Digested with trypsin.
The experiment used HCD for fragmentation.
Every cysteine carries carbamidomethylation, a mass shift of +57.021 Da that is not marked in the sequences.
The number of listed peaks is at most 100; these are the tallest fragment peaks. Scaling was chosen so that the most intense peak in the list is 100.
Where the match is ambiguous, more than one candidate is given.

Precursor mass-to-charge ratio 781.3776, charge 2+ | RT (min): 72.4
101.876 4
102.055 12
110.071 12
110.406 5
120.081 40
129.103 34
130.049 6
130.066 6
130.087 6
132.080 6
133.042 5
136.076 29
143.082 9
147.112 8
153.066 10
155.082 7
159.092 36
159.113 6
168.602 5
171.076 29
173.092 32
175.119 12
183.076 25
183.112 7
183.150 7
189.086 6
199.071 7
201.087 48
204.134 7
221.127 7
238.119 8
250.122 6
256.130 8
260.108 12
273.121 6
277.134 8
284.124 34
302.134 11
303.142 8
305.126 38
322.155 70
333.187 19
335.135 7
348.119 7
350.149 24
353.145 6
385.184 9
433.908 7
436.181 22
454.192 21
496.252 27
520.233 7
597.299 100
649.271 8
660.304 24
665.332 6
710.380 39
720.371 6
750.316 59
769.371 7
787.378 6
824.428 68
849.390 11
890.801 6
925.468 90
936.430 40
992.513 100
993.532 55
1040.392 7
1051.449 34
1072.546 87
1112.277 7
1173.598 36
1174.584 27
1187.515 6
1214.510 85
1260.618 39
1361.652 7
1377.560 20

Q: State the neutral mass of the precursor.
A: 1560.741 Da, where the mass equals 2 times (m/z − 1.00728).

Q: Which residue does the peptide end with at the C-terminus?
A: The residue is threonine (T).

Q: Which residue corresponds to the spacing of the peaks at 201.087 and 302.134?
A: The match is threonine (T): gap 101.047, residue mass 101.048.

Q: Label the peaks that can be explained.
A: 333.187 [y3 +RGT]; 496.252 [y4 +Y]; 597.299 [y5 +T]; 710.380 [y6 +I]; 824.428 [y7 +N]; 925.468 [y8 +T]; 1072.546 [y9 +F]; 1173.598 [y10 +T]; 1260.618 [y11 +S]; 1361.652 [y12 +T]; 201.087 [b2 +EA]; 302.134 [b3 +T]; 183.076 [b2-H2O]; 284.124 [b3-H2O]; 102.055 [a1]; 173.092 [a2]; 171.076 [int(TS-H2O)]; 189.086 [int(TS)]; 120.081 [imm F]; 136.076 [imm Y]

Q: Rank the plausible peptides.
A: EATSTFTNITYRGT (0.99)

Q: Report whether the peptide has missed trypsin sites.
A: Number missed: 1, directly after R12.

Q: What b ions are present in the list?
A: b2 and b3.